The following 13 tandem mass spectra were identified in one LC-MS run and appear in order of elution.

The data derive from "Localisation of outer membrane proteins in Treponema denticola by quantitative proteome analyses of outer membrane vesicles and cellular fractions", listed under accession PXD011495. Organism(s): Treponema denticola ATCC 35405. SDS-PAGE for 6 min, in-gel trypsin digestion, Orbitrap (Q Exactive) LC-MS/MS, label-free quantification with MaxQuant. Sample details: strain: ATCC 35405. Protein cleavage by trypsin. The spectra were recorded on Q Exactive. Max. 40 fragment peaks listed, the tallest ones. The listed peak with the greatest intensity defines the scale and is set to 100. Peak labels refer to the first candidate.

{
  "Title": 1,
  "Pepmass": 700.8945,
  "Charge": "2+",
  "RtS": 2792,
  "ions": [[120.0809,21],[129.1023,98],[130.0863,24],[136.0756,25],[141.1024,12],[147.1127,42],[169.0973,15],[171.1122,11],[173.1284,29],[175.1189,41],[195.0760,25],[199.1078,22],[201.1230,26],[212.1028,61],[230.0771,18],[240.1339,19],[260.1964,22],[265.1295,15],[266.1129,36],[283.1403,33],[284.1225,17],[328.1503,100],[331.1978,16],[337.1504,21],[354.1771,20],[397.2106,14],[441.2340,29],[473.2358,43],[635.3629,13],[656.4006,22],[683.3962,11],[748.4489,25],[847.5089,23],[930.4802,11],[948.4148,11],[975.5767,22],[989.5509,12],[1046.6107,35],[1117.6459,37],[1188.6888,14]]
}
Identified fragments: {"147.1127": "y1 +K", "635.3629": "y5", "748.4489": "y6 +I", "847.5089": "y7 +V", "975.5767": "y8 +Q", "1046.6107": "y9 +A", "1117.6459": "y10 +A", "1188.6888": "y11 +A", "212.1028": "b2 +NP", "283.1403": "b3 +A", "354.1771": "b4 +A", "129.1023": "y1-H2O", "130.0863": "y1-NH3", "195.0760": "b2-NH3", "265.1295": "b3-H2O", "266.1129": "b3-NH3", "337.1504": "b4-NH3", "141.1024": "internal-PA-CO", "169.0973": "internal-PA", "240.1339": "internal-PAA", "120.0809": "imm F"}
Possible identities:
1. NPAAAQVIQGFRK with an M+1 precursor | 99%
Molecular formula: C62H102N20O17; Order not fixed by the main ion series: N1-P2, Q9-R12

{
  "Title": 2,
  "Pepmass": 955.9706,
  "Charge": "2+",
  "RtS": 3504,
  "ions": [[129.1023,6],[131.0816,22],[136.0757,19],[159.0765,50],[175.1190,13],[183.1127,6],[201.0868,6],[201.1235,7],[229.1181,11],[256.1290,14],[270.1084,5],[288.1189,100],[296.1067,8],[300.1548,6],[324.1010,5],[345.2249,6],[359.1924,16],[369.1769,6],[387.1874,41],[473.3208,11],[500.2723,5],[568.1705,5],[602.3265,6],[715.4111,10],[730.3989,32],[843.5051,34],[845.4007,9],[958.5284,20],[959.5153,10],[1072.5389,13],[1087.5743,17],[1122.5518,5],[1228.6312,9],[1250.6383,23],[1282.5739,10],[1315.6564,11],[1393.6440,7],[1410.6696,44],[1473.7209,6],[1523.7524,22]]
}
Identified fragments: {"473.3208": "y4", "843.5051": "y8", "958.5284": "y9 +D", "1087.5743": "y10 +E", "1250.6383": "y11 +Y", "1410.6696": "y12 +C(cam)", "1523.7524": "y13 +I", "159.0765": "b2 +SA", "288.1189": "b3 +E", "387.1874": "b4 +V", "500.2723": "b5 +I", "129.1023": "y1-H2O", "1393.6440": "y12-NH3", "270.1084": "b3-H2O", "369.1769": "b4-H2O", "131.0816": "a2", "359.1924": "a4", "201.0868": "internal-AE", "201.1235": "internal-EV-CO", "229.1181": "internal-EV", "296.1067": "internal-C(cam)Y-CO", "300.1548": "internal-AEV", "324.1010": "internal-C(cam)Y", "568.1705": "internal-C(cam)YED", "136.0757": "imm Y"}
Possible identities:
1. SAEVIC(cam)YEDLGAEAVRK with an M+1 precursor | 99%
Molecular formula: C81H132N22O29S; Order not fixed by the main ion series: S1-A2, L10-E13, A14-K17

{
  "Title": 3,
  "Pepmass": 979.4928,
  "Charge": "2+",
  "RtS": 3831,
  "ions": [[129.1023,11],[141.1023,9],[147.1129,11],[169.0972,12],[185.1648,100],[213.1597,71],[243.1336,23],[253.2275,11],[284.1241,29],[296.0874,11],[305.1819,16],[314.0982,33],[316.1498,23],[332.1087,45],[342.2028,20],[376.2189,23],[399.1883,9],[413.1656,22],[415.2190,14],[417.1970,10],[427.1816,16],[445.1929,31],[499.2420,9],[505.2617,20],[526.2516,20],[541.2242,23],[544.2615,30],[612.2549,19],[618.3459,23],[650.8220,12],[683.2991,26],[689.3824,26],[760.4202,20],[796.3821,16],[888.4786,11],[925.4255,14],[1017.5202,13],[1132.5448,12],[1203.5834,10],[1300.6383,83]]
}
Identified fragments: {"147.1129": "y1 +K", "305.1819": "y3 +SA", "376.2189": "y4 +A", "505.2617": "y5 +E", "618.3459": "y6 +L", "689.3824": "y7 +A", "760.4202": "y8 +A", "888.4786": "y9 +Q", "1017.5202": "y10 +E", "1132.5448": "y11 +D", "1203.5834": "y12 +A", "1300.6383": "y13 +P", "650.8220": "y13++", "213.1597": "b2 +VI", "342.2028": "b3 +E", "544.2615": "b5 +SD", "129.1023": "y1-H2O", "526.2516": "b5-H2O", "185.1648": "a2", "141.1023": "internal-PA-CO", "169.0972": "internal-PA", "243.1336": "internal-IE", "284.1241": "internal-PAD", "314.0982": "internal-ESD-H2O", "316.1498": "internal-SDL", "332.1087": "internal-ESD", "413.1656": "internal-PADE", "445.1929": "internal-IESD", "541.2242": "internal-PADEQ"}
Possible identities:
1. VIESDLPADEQAALEASAK with an M+1 precursor | 99%
Molecular formula: C83H137N21O33; Order not fixed by the main ion series: V1-I2, S4-D5, S17-A18

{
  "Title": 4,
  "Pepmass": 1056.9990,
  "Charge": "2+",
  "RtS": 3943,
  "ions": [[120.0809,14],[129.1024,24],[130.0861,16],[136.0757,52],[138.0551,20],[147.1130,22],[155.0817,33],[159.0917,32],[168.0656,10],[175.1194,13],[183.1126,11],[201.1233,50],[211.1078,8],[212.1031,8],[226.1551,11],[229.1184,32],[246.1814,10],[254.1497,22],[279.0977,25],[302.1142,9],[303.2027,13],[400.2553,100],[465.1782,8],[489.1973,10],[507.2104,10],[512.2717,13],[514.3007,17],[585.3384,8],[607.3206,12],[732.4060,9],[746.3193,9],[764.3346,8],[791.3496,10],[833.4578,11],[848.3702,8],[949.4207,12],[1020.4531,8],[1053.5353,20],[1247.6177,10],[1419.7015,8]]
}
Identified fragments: {"147.1130": "y1 +K", "246.1814": "y2 +V", "303.2027": "y3 +G", "400.2553": "y4 +P", "514.3007": "y5 +N", "585.3384": "y6 +A", "732.4060": "y7 +F", "833.4578": "y8 +T", "1053.5353": "y10 +GY", "1247.6177": "y12 +GH", "1419.7015": "y14 +AT", "229.1184": "b2 +EV", "507.2104": "b4 +YD", "129.1024": "y1-H2O", "130.0861": "y1-NH3", "211.1078": "b2-H2O", "489.1973": "b4-H2O", "746.3193": "b6-H2O", "201.1233": "a2", "155.0817": "internal-PG", "212.1031": "internal-NP", "254.1497": "internal-PGV", "279.0977": "internal-YD", "302.1142": "internal-DW", "465.1782": "internal-YDW", "120.0809": "imm F", "136.0757": "imm Y", "159.0917": "imm W"}
Possible identities:
1. EVYDWATGHGYTFANPGVK with an M+1 precursor | 99%
Molecular formula: C98H134N24O29; Order not fixed by the main ion series: E1-V2, Y3-D4, A6-T7, G8-H9, G10-Y11

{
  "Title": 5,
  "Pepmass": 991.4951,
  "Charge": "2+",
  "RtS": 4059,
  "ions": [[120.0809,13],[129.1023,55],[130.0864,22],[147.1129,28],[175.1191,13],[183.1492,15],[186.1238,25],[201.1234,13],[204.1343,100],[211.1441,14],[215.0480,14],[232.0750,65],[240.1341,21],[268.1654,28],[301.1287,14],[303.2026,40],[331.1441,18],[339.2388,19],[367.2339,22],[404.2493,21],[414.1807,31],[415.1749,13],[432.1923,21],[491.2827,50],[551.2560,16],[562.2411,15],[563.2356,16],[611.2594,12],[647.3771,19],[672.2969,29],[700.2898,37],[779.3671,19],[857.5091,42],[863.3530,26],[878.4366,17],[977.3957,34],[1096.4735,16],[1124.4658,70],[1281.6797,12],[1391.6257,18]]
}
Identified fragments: {"147.1129": "y1 +K", "204.1343": "y2 +G", "303.2026": "y3 +V", "404.2493": "y4 +T", "491.2827": "y5 +S", "647.3771": "y7 +GV", "857.5091": "y9 +PL", "1281.6797": "y12 +YNF", "232.0750": "b2 +AC(cam)", "331.1441": "b3 +V", "432.1923": "b4 +T", "563.2356": "b5 +M", "700.2898": "b6 +H", "863.3530": "b7 +Y", "977.3957": "b8 +N", "1124.4658": "b9 +F", "611.2594": "b10++ +P", "1391.6257": "b12 +LG", "129.1023": "y1-H2O", "130.0864": "y1-NH3", "186.1238": "y2-H2O", "414.1807": "b4-H2O", "672.2969": "a6", "1096.4735": "a9", "183.1492": "internal-PL-CO", "201.1234": "internal-VT", "211.1441": "internal-PL", "268.1654": "internal-PLG", "301.1287": "internal-HY", "367.2339": "internal-PLGV", "415.1749": "internal-HYN", "562.2411": "internal-HYNF", "120.0809": "imm F"}
Possible identities:
1. AC(cam)VTMHYNFPLGVSTVGK with an M+1 precursor | 90%
Molecular formula: C88H137N23O25S2; Order not fixed by the main ion series: A1-C2

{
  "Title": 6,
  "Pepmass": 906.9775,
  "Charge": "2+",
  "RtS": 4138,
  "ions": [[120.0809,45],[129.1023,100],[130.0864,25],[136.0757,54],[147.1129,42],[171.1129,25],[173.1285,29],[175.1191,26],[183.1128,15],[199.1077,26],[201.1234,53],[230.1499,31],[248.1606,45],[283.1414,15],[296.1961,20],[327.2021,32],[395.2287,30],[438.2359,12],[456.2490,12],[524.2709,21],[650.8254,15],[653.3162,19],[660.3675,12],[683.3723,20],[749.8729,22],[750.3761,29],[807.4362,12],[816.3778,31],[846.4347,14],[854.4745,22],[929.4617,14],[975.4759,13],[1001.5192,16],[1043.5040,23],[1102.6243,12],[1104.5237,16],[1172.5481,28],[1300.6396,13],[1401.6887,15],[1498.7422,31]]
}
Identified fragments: {"147.1129": "y1 +K", "248.1606": "y2 +T", "395.2287": "y3 +F", "524.2709": "y4 +E", "653.3162": "y5 +E", "816.3778": "y6 +Y", "929.4617": "y7 +L", "1043.5040": "y8 +N", "1172.5481": "y9 +E", "1300.6396": "y10 +K", "650.8254": "y10++", "1401.6887": "y11 +T", "1498.7422": "y12 +P", "749.8729": "y12++", "201.1234": "b2 +LS", "129.1023": "y1-H2O", "130.0864": "y1-NH3", "230.1499": "y2-H2O", "183.1128": "b2-H2O", "296.1961": "b3-H2O", "173.1285": "a2", "171.1129": "internal-PT-CO", "199.1077": "internal-PT", "327.2021": "internal-PTK", "456.2490": "internal-PTKE", "683.3723": "internal-PTKENL", "120.0809": "imm F", "136.0757": "imm Y", "750.3761": "y12++ M+1"}
Possible identities:
1. LSIPTKENLYEEFTK with an M+1 precursor | 99%
Molecular formula: C83H130N18O27; Order not fixed by the main ion series: L1-S2

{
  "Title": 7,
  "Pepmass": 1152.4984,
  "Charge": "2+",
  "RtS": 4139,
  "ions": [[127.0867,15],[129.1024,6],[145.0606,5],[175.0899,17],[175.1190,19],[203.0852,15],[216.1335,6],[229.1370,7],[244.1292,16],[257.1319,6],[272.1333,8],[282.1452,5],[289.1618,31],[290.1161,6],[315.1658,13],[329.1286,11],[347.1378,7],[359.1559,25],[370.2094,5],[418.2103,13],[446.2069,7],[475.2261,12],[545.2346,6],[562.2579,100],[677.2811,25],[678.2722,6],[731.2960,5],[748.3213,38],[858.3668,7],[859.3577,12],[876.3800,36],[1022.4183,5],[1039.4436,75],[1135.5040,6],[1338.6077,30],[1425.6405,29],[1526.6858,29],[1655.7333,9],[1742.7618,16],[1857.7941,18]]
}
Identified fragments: {"175.1190": "y1 +R", "289.1618": "y2 +N", "475.2261": "y4 +GE", "562.2579": "y5 +S", "677.2811": "y6 +D", "748.3213": "y7 +A", "876.3800": "y8 +Q", "1039.4436": "y9 +Y", "1338.6077": "y11 +WL", "1425.6405": "y12 +S", "1526.6858": "y13 +T", "1655.7333": "y14 +E", "1742.7618": "y15 +S", "1857.7941": "y16 +D", "203.0852": "b2 +AM", "290.1161": "b3 +S", "347.1378": "b4 +G", "446.2069": "b5 +V", "272.1333": "y2-NH3", "545.2346": "y5-NH3", "731.2960": "y7-NH3", "858.3668": "y8-H2O", "859.3577": "y8-NH3", "1022.4183": "y9-NH3", "1135.5040": "y10-NH3", "329.1286": "b4-H2O", "175.0899": "a2", "418.2103": "a5", "145.0606": "internal-SG", "244.1292": "internal-SGV", "359.1559": "internal-SGVD"}
Possible identities:
1. AMSGVDSETSWLYQADSGENR with an M+1 precursor | 99%
Molecular formula: C95H143N27O38S; Order not fixed by the main ion series: A1-M2, W11-L12, G18-E19

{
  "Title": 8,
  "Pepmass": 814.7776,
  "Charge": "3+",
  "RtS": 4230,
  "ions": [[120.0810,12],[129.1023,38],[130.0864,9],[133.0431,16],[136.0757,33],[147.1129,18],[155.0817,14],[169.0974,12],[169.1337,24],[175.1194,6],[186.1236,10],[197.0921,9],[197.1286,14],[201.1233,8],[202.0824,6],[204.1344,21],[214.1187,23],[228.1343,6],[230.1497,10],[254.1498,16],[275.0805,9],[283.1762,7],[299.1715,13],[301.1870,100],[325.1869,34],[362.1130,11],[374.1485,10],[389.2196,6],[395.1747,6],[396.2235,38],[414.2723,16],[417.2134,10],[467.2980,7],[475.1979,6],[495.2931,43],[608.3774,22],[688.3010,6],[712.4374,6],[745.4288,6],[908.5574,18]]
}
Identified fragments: {"147.1129": "y1 +K", "204.1344": "y2 +G", "301.1870": "y3 +P", "414.2723": "y4 +I", "712.4374": "y7 +QAV", "908.5574": "y9 +PV", "214.1187": "b2 +VN", "374.1485": "b3 +C(cam)", "129.1023": "y1-H2O", "130.0864": "y1-NH3", "283.1762": "y3-H2O", "197.0921": "b2-NH3", "186.1236": "a2", "155.0817": "internal-PG", "169.1337": "internal-PV-CO", "197.1286": "internal-PV", "201.1233": "internal-SL", "202.0824": "internal-SN", "228.1343": "internal-NI", "230.1497": "internal-TK", "254.1498": "internal-PGV", "275.0805": "internal-NC(cam)", "299.1715": "internal-VQA", "325.1869": "internal-PVQ", "362.1130": "internal-NC(cam)S", "396.2235": "internal-PVQA", "417.2134": "internal-PGVY", "475.1979": "internal-C(cam)SNI", "495.2931": "internal-PVQAV", "608.3774": "internal-PVQAVI", "133.0431": "imm C(cam)", "136.0757": "imm Y"}
Possible identities:
1. VNC(cam)SNITKPGVYSLPVQAVIPGK with an M+1 precursor | 85%
Molecular formula: C109H181N29O32S; Order not fixed by the main ion series: V1-N2, S4-L14, P15-V16, Q17-V19

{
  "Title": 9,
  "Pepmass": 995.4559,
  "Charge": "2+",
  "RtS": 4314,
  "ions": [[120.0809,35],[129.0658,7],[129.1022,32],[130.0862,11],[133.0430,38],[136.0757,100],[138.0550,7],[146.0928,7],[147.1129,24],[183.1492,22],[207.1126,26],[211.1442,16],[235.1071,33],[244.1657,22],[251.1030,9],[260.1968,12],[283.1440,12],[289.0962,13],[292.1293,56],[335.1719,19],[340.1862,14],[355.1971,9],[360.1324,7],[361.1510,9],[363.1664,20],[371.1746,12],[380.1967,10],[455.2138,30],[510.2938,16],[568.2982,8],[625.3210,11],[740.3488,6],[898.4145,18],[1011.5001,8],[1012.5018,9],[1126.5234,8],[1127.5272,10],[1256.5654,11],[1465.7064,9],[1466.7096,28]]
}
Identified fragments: {"147.1129": "y1 +K", "260.1968": "y2 +I", "510.2938": "y4 +SY", "625.3210": "y5 +D", "740.3488": "y6 +D", "898.4145": "y8 +SA", "1011.5001": "y9 +I", "1126.5234": "y10 +D", "1465.7064": "y13 +PLE", "235.1071": "b2 +YA", "292.1293": "b3 +G", "363.1664": "b4 +A", "129.1022": "y1-H2O", "130.0862": "y1-NH3", "207.1126": "a2", "335.1719": "a4", "129.0658": "internal-AG", "183.1492": "internal-PL-CO", "211.1442": "internal-PL", "251.1030": "internal-SY", "289.0962": "internal-GAC(cam)", "340.1862": "internal-PLE", "360.1324": "internal-AGAC(cam)", "371.1746": "internal-C(cam)PL", "455.2138": "internal-PLED", "568.2982": "internal-PLEDI", "133.0430": "imm C(cam)", "136.0757": "imm Y", "1012.5018": "y9 M+1", "1127.5272": "y10 M+1", "1466.7096": "y13 M+1"}
Possible identities:
1. YAGAC(cam)PLEDISADDSYIK with an M+2 precursor | 99%
Molecular formula: C86H130N20O32S; Order not fixed by the main ion series: Y1-A2, P6-E8, S11-A12, S15-Y16

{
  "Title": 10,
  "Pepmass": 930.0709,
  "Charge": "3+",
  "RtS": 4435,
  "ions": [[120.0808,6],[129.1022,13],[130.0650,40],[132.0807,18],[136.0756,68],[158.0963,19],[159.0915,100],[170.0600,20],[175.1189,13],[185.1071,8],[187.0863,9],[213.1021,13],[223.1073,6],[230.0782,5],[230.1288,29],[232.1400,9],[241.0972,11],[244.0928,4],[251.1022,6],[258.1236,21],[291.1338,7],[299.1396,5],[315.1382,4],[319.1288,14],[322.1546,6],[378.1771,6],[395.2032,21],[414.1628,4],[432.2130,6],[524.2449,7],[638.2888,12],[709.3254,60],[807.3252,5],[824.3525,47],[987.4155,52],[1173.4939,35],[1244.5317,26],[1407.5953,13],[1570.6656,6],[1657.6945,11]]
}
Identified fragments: {"175.1189": "y1 +R", "232.1400": "y2 +G", "395.2032": "y3 +Y", "524.2449": "y4 +E", "638.2888": "y5 +N", "709.3254": "y6 +A", "824.3525": "y7 +D", "987.4155": "y8 +Y", "1173.4939": "y9 +W", "1244.5317": "y10 +A", "1407.5953": "y11 +Y", "1570.6656": "y12 +Y", "1657.6945": "y13 +S", "258.1236": "b2 +WA", "378.1771": "y3-NH3", "807.3252": "y7-NH3", "230.1288": "a2", "223.1073": "internal-SY-CO", "230.0782": "internal-ND", "244.0928": "internal-NE", "251.1022": "internal-SY", "414.1628": "internal-SYY", "136.0756": "imm Y", "159.0915": "imm W"}
Possible identities:
1. WAGTNDEDKLSYYAWYDANEYGR with an M+1 precursor | 98%
Molecular formula: C126H167N31O42; Order not fixed by the main ion series: W1-A2, G3-L10

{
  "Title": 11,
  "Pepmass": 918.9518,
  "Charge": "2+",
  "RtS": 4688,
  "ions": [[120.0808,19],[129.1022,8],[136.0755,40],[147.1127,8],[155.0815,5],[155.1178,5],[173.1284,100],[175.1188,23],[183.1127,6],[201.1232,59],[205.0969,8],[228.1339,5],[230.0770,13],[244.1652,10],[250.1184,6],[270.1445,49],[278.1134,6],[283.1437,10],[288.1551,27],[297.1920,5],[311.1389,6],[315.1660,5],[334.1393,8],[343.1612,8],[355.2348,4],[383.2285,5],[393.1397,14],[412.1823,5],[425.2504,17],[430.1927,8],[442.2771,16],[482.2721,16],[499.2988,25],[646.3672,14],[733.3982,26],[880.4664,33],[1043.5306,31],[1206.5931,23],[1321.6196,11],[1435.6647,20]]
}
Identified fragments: {"175.1188": "y1 +R", "442.2771": "y4 +PGL", "499.2988": "y5 +G", "646.3672": "y6 +F", "733.3982": "y7 +S", "880.4664": "y8 +F", "1043.5306": "y9 +Y", "1206.5931": "y10 +Y", "1321.6196": "y11 +D", "1435.6647": "y12 +N", "201.1232": "b2 +SL", "288.1551": "b3 +S", "425.2504": "y4-NH3", "482.2721": "y5-NH3", "183.1127": "b2-H2O", "270.1445": "b3-H2O", "383.2285": "b4-H2O", "173.1284": "a2", "155.0815": "internal-GP", "205.0969": "internal-FG", "228.1339": "internal-IN", "230.0770": "internal-ND", "283.1437": "internal-YF-CO", "311.1389": "internal-YF", "315.1660": "internal-SIN", "343.1612": "internal-IND", "393.1397": "internal-NDY", "430.1927": "internal-SIND", "120.0808": "imm F", "136.0755": "imm Y"}
Possible identities:
1. SLSINDYYFSFGPGLR with an M+1 precursor | 99%
Molecular formula: C86H122N20O25; Order not fixed by the main ion series: S1-L2, P13-L15

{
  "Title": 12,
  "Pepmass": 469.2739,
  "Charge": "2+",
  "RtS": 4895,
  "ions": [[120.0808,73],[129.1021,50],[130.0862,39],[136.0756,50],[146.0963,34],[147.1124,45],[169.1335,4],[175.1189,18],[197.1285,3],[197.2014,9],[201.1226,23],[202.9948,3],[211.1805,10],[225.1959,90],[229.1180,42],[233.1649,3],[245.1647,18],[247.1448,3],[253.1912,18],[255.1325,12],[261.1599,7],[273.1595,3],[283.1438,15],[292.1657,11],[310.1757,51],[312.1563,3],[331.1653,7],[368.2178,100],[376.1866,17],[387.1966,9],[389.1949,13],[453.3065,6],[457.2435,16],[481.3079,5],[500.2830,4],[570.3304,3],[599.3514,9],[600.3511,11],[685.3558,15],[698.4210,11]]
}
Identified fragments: {"147.1124": "y1 +K", "310.1757": "y2 +Y", "457.2435": "y3 +F", "570.3304": "y4 +L", "685.3558": "y5 +D", "253.1912": "b2 +(+26)-II", "368.2178": "b3 +D", "481.3079": "b4 +L", "129.1021": "y1-H2O", "130.0862": "y1-NH3", "292.1657": "y2-H2O", "225.1959": "a2", "453.3065": "a4", "201.1226": "internal-ID-CO", "229.1180": "internal-ID", "233.1649": "internal-LF-CO", "261.1599": "internal-LF", "376.1866": "internal-DLF", "120.0808": "imm F", "136.0756": "imm Y"}
Possible identities:
1. (+26)-IIDLFYK | 90%
Order not fixed by the main ion series: I1-I2

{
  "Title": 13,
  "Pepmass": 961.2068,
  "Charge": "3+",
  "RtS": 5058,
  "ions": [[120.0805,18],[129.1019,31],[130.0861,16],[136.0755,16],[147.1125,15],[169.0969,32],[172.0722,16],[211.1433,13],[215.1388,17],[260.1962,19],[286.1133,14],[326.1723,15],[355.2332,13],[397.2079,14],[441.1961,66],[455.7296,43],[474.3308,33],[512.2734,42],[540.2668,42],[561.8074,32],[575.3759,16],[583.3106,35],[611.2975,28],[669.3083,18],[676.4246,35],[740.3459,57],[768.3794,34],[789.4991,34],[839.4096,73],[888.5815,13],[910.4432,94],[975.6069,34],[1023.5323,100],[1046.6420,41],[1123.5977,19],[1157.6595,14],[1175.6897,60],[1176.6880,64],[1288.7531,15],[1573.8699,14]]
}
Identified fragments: {"147.1125": "y1 +K", "260.1962": "y2 +L", "474.3308": "y4 +TL", "575.3759": "y5 +T", "676.4246": "y6 +T", "789.4991": "y7 +L", "888.5815": "y8 +V", "975.6069": "y9 +S", "1046.6420": "y10 +A", "1175.6897": "y11 +E", "1288.7531": "y12 +I", "1573.8699": "y15 +GNN", "169.0969": "b2 +AP", "397.2079": "b4 +LD", "611.2975": "b6 +DV", "740.3459": "b7 +E", "839.4096": "b8 +V", "910.4432": "b9 +A", "1023.5323": "b10 +I", "129.1019": "y1-H2O", "130.0861": "y1-NH3", "1157.6595": "y11-H2O", "583.3106": "a6", "172.0722": "internal-GN", "211.1433": "internal-PL", "215.1388": "internal-LT", "286.1133": "internal-GNN", "326.1723": "internal-PLD", "355.2332": "internal-AIVA", "441.1961": "internal-PLDD", "540.2668": "internal-PLDDV", "669.3083": "internal-PLDDVE", "1176.6880": "y11 M+1"}
Possible identities:
1. APLDDVEVAIVAIGNNIEASVLTTTLLK with an M+2 precursor | 99%
Molecular formula: C128H219N31O43; Order not fixed by the main ion series: A1-P2, L3-D4, D5-V6, V11-I13, G14-N16, T25-L26